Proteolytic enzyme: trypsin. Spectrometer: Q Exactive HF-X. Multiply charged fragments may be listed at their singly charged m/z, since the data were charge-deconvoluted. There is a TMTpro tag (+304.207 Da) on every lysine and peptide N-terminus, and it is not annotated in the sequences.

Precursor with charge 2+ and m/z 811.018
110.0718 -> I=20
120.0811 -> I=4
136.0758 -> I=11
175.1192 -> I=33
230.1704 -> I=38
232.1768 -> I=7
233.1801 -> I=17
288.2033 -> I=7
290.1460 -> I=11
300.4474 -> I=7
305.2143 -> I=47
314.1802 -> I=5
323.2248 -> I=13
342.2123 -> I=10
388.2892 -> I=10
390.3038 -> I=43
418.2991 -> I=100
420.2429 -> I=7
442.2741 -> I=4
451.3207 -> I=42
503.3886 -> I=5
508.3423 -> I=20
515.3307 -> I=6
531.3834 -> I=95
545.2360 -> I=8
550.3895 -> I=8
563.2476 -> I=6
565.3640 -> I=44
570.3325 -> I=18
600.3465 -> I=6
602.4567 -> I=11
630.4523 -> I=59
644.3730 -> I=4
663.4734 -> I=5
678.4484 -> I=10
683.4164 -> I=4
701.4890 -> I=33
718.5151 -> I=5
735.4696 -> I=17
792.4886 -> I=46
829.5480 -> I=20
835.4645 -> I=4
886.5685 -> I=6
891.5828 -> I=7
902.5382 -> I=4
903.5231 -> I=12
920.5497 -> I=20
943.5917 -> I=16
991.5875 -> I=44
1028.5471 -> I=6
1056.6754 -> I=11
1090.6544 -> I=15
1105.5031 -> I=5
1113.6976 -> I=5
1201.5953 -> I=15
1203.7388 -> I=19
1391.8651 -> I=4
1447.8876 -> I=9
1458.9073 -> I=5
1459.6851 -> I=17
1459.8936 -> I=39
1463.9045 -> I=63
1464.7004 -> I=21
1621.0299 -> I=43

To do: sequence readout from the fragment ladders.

Precursor m/z 811.018, charge 2+, neutral mass 1620.021 Da.

The y ions, taken from the C-terminus, build up from water plus a proton (19.018):
y1 451.3207: +432.3029 = K(+304.21)
y2 508.3423: +57.0216 = G
y3 565.3640: +57.0217 = G
y4 678.4484: +113.0844 = L/I
y5 735.4696: +57.0212 = G
y6 792.4886: +57.0190 = G
y7 920.5497: +128.0611 = Q
y8 991.5875: +71.0378 = A
y9 1090.6544: +99.0669 = V
y10 1203.7388: +113.0844 = L/I
Spacing between the final y ion and MH+: 417.29 = L/I with the terminal +304.21

The b-ion series, read from the N-terminus, with a start of 1.007 (one proton):
b1 418.2991: +417.2918 = L/I with the terminal +304.21
b2 531.3834: +113.0843 = L/I
b3 630.4523: +99.0689 = V
b4 701.4890: +71.0367 = A
b5 829.5480: +128.0590 = Q
b6 886.5685: +57.0205 = G
b7 943.5917: +57.0232 = G
b8 1056.6754: +113.0837 = L/I
b9 1113.6976: +57.0222 = G
Last b ion to MH+ minus water: 489.32 = a gap, perhaps G + K(+304.21)

The matched peptide reads ILVAQGGLGGK and has a calculated mass of 1620.022 Da. Telling L from I takes more than these masses.

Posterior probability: 99%
Ion assignments: 451.3207 -> y1, 508.3423 -> y2, 565.3640 -> y3, 678.4484 -> y4, 735.4696 -> y5, 792.4886 -> y6, 920.5497 -> y7, 991.5875 -> y8, 1090.6544 -> y9, 1203.7388 -> y10, 418.2991 -> b1, 531.3834 -> b2, 630.4523 -> b3, 701.4890 -> b4, 829.5480 -> b5, 886.5685 -> b6, 943.5917 -> b7, 1056.6754 -> b8, 1113.6976 -> b9, 903.5231 -> y7-NH3, 390.3038 -> a1, 503.3886 -> a2, 602.4567 -> a3, 1621.0299 -> precursor, 305.2143 -> intact tag